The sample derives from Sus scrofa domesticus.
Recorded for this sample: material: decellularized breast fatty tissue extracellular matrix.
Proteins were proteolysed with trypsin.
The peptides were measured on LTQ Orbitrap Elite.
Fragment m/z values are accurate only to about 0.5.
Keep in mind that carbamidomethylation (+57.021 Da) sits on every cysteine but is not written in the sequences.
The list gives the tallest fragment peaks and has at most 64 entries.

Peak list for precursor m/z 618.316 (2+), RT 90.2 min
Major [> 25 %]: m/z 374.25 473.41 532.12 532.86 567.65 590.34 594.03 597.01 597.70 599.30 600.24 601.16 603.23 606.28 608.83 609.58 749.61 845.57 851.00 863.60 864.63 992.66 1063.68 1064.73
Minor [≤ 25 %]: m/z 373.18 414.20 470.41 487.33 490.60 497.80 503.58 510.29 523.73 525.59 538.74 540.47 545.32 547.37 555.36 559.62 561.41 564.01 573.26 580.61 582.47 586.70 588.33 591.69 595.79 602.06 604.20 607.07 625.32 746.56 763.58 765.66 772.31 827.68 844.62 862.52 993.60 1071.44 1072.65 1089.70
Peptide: TAAENEFVNLK (high, 99%)
Modified residues: none | Formula: C54H86N14O19 | Share of listed intensity explained: 35% | Bond coverage: 7 of 10 | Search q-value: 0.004 | Neutral mass: 1234.617 Da
Assignments:
- b4, 373.18
- y3, 374.25
- y4, 473.41
- b5, 487.33
- p-H2O^2+, 609.58
- y6, 749.61
- b7, 763.58
- b8, 862.52
- y7, 863.60
- y7 isotope, 864.63
- y8, 992.66
- y8 isotope, 993.60
- y9, 1063.68
- y9 isotope, 1064.73
- b10, 1089.70